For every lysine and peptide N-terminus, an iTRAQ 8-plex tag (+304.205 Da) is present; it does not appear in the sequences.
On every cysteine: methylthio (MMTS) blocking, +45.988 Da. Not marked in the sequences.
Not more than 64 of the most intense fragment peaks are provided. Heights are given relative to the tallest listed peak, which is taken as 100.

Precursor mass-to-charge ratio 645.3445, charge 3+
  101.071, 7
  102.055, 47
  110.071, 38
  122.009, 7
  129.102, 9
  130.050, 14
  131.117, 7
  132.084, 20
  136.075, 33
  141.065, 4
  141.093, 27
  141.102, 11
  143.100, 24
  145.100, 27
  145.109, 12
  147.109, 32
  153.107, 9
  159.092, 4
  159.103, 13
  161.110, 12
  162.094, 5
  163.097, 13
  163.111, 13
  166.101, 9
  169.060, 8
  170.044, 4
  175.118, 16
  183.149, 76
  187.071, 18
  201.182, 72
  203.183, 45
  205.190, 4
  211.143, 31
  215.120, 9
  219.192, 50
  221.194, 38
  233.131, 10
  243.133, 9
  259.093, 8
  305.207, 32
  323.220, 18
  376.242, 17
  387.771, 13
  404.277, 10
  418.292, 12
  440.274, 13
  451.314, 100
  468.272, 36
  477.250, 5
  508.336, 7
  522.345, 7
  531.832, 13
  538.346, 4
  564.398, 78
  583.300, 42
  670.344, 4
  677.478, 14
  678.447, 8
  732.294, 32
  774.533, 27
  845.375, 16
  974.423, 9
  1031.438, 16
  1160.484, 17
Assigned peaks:
y1+ +K 451.31
y2+ +L 564.40
y3+ +I 677.48
y4+ +P 774.53
y4++ 387.77
b1+ +Y 468.27
b2+ +N(deam) 583.30
b3+ +C 732.29
b4+ +L 845.38
b5+ +E 974.42
b6+ +G 1031.44
b7+ +E 1160.48
a1+ 440.27
imm E 102.06
imm Y 136.08
ID: YN(deam)CLEGEPILK, 99%
Mods: deamidation on N2
Theoretical neutral mass: 1933.0150 Da
Explained intensity: 37%
Measured neutral mass: 1933.012 Da
Order taken from the database: none

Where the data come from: The sample analysed here came from Trichinella pseudospiralis. Sample details: material: excretory-secretory products of muscle larvae; time: muscle larva stage; isolates mixed: USA, Australia, Russia (2 channels each). Digest: trypsin. Analysis was carried out on Q Exactive.